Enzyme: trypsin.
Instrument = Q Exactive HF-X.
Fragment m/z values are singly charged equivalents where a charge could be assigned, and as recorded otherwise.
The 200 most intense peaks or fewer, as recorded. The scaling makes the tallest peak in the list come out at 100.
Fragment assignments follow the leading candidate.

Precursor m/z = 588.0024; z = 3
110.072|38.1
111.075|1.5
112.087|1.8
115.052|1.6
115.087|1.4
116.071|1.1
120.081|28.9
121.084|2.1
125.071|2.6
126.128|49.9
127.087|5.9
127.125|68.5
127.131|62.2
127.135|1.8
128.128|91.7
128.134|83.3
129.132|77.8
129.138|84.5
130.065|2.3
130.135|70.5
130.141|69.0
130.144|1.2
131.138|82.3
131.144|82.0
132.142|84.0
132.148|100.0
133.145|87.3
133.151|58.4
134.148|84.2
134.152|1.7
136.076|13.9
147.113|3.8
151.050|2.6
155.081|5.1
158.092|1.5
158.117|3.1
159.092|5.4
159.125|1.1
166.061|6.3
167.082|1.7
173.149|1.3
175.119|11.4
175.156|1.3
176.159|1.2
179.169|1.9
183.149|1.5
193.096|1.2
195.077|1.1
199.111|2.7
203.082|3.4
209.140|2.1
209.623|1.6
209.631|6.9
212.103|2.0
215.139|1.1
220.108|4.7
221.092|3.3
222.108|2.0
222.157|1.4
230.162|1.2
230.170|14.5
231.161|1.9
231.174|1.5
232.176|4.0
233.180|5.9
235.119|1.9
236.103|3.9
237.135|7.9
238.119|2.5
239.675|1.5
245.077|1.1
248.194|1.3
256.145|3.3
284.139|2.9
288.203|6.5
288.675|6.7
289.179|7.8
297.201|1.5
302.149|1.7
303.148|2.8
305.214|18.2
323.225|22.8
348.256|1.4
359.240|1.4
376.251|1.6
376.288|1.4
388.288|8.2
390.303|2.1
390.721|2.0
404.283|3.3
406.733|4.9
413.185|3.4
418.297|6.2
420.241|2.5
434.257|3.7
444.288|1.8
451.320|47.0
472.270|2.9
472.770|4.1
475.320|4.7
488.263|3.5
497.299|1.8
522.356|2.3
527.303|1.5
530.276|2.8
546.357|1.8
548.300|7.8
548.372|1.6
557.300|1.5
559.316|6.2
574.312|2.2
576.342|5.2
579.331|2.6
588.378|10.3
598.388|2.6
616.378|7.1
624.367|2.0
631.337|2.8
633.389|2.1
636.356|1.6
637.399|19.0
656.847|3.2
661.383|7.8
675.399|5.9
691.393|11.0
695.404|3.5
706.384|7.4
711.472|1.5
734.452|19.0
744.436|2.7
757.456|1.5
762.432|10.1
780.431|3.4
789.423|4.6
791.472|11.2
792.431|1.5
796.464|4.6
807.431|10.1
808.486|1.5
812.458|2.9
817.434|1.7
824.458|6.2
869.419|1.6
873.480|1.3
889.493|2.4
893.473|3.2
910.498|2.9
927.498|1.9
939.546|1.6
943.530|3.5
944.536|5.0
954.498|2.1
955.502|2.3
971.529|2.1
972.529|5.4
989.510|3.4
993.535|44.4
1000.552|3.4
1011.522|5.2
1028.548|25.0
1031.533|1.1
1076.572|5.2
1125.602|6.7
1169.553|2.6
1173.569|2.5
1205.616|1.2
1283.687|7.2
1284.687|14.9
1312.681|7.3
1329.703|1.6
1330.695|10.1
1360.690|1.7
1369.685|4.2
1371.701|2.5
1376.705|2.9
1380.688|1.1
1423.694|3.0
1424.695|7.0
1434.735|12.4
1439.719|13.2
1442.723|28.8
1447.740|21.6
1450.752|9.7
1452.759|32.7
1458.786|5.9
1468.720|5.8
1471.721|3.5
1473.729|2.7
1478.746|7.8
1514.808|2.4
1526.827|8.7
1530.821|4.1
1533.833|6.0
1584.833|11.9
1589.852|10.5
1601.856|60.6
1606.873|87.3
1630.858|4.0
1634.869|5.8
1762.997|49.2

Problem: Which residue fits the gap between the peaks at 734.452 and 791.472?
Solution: Measured gap 57.020 versus residue mass 57.021: a match to glycine (G).

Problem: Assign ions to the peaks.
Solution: 451.320 (y1), 637.399 (y2), 734.452 (y3), 791.472 (y4), 231.161 (b1++), 576.342 (b2), 288.675 (b2++), 824.458 (b4), 971.529 (b5), 1028.548 (b6), 1125.602 (b7), 559.316 (b2-NH3), 706.384 (b3-NH3), 807.431 (b4-NH3), 954.498 (b5-NH3), 1011.522 (b6-NH3), 796.464 (a4), 943.530 (a5), 1000.552 (a6), 302.149 (int. FGP), 112.087 (imm. R-NH3), 120.081 (imm. F), 159.092 (imm. W), 305.214 (whole tag), 126.128 (reporter), 127.125 (reporter), 127.131 (reporter), 127.135 (reporter), 128.128 (reporter), 128.134 (reporter), 129.132 (reporter), 129.138 (reporter), 130.135 (reporter), 130.141 (reporter), 130.144 (reporter), 131.138 (reporter), 131.144 (reporter), 132.142 (reporter), 132.148 (reporter), 133.145 (reporter), 133.151 (reporter), 134.148 (reporter), 134.152 (reporter), 121.084 (imm. F iso1), 955.502 (b5-NH3 iso1)

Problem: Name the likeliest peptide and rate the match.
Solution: [+304.2071]-RDFTFGPWK[+304.2071]
Confidence: confident, 99%